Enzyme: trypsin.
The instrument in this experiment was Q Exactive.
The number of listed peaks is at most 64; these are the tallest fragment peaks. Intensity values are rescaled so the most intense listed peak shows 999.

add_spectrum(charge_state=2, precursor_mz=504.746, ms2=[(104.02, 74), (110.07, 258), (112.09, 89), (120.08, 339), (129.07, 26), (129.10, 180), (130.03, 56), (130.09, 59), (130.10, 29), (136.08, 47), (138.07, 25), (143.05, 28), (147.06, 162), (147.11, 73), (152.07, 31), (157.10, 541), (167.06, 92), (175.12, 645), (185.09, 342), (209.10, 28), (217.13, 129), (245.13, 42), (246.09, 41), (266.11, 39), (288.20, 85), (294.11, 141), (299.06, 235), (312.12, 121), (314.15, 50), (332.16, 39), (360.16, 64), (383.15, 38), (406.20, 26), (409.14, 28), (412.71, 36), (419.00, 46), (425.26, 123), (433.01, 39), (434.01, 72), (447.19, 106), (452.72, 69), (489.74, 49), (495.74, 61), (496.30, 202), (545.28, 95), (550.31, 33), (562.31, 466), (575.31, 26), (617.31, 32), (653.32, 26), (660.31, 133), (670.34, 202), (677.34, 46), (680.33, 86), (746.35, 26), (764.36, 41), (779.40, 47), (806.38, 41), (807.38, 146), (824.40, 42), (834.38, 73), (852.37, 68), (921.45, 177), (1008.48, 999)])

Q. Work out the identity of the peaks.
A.
175.12,y1
562.31,y5
677.34,y6
824.40,y7
412.71,y7^2+
921.45,y8
185.09,b2
332.16,b3
447.19,b4
834.38,b8
545.28,y5-NH3
660.31,y6-NH3
806.38,y7-H2O
807.38,y7-NH3
452.72,y8-NH3^2+
314.15,b3-H2O
157.10,a2
495.74,p-H2O^2+
1008.48,p
217.13,PF-CO internal
245.13,PF internal
360.16,PFD internal
112.09,R-NH3 immonium
120.08,F immonium

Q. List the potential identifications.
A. SPFDSSGRR
ID confidence: 99%
Could also be: -

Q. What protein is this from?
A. Peptide chain release factor 2 (prfB, P28367), residues 204 to 212.

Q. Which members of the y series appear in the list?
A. y1, y5, y6, y7 and y8.